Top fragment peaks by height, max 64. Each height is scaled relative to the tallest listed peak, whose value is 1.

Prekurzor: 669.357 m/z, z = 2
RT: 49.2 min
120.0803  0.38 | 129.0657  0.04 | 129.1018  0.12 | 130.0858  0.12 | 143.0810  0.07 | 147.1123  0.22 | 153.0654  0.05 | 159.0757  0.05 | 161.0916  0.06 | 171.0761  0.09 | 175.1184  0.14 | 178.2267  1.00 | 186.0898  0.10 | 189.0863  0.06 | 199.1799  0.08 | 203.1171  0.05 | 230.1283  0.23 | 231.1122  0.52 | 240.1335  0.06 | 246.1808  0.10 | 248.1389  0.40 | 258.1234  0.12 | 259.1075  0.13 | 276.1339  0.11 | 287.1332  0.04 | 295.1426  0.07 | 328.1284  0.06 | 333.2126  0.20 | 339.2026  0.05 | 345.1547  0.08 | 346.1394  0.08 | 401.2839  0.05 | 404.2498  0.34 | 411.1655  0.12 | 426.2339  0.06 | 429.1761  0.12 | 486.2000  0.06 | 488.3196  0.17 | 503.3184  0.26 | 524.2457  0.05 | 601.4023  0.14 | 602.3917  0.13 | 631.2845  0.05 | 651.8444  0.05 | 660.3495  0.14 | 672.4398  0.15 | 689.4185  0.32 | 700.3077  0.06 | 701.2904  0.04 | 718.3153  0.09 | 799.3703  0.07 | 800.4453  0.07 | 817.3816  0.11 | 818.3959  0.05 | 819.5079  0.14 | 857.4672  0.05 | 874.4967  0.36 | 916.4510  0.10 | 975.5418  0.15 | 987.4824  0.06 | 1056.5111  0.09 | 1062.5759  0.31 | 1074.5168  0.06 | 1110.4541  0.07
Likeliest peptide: QFSTGQSVVASVK (0.99)
Monoisotopic mass: 1336.6987 Da | Intensity explained: 55% | Backbone bonds with an ion: 10 of 12 | Order not fixed by the main ion series: Q1-F2, G5-Q6
Peak assignments: a2 at 248.1389, imm(F) at 120.0803, y9 at 874.4967, y4 at 404.2498, y7 at 689.4185, y11 at 1062.5759, y5 at 503.3184, y1 at 147.1123, y3 at 333.2126, y10 at 975.5418, precursor-H2O++ at 660.3495, b2-NH3 at 259.1075, y6 at 602.3917, y1-H2O at 129.1018, y1-NH3 at 130.0858, b2-H2O at 258.1234, b8-H2O at 817.3816, b2 at 276.1339, b9-H2O at 916.4510, y2 at 246.1808, b7-H2O at 718.3153, internal ST-H2O at 171.0761, b3-NH3 at 346.1394, b3-H2O at 345.1547, y8-NH3 at 800.4453, b11-H2O at 1074.5168, internal ST at 189.0863, b10-H2O at 987.4824, internal ST-CO at 161.0916, y9-NH3 at 857.4672, internal TG at 159.0757, b6-H2O at 631.2845, internal TGQ at 287.1332

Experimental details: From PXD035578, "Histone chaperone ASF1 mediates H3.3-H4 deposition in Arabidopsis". The sample was sourced from Arabidopsis thaliana. Experimental condition: strain: Col-0; method: IP-MS, 140 min gradient, Orbitrap. enzyme=trypsin. Spectra were acquired by HCD fragmentation.